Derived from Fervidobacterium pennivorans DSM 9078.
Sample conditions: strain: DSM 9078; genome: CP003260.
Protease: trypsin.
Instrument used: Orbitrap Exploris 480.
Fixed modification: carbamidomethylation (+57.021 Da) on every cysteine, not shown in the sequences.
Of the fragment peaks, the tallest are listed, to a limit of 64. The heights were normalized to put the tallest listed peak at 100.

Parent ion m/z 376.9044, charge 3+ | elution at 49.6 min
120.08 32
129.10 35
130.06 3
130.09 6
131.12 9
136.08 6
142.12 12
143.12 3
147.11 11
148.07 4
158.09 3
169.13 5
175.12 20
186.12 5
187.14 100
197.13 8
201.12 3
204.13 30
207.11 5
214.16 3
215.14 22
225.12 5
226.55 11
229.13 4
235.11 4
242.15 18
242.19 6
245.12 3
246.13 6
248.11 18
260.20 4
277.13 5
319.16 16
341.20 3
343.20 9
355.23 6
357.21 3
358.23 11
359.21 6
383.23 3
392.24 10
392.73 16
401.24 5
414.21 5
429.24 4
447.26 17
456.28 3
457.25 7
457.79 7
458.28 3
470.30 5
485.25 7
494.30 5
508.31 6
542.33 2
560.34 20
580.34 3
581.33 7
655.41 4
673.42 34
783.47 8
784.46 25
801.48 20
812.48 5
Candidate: ITLQLLKDGK
Match probability: 99%
Modifications: none
Precursor mass error: -0.0 ppm
Share of listed intensity explained: 67%
Backbone bonds with an ion: 9 of 9
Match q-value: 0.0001
From protein: Zn-dependent protease-like protein (Ferpe_1908, H9UEL4)
Precursor neutral mass: 1127.691 Da
Interpreted peaks: y1 +K at 147.11, y2 +G at 204.13, y3 +D at 319.16, y4 +K at 447.26, y5 +L at 560.34, y6 +L at 673.42, y7 +Q at 801.48, y7^2 at 401.24, y8^2 +L at 457.79, y9^2 +T at 508.31, b2 +IT at 215.14, b4 +LQ at 456.28, y1-H2O at 129.10, y1-NH3 at 130.09, y2-H2O at 186.12, y4-H2O at 429.24, y5-H2O at 542.33, y6-H2O at 655.41, y7-H2O at 783.47, y7-NH3 at 784.46, y7-H2O^2 at 392.24, y7-NH3^2 at 392.73, b2-H2O at 197.13, a2 at 187.14, int(LQ-CO) at 214.16, int(LQ) at 242.15, int(LK) at 242.19, int(TLQ) at 343.20, int(LQL) at 355.23, int(LKD) at 357.21, int(LLKD) at 470.30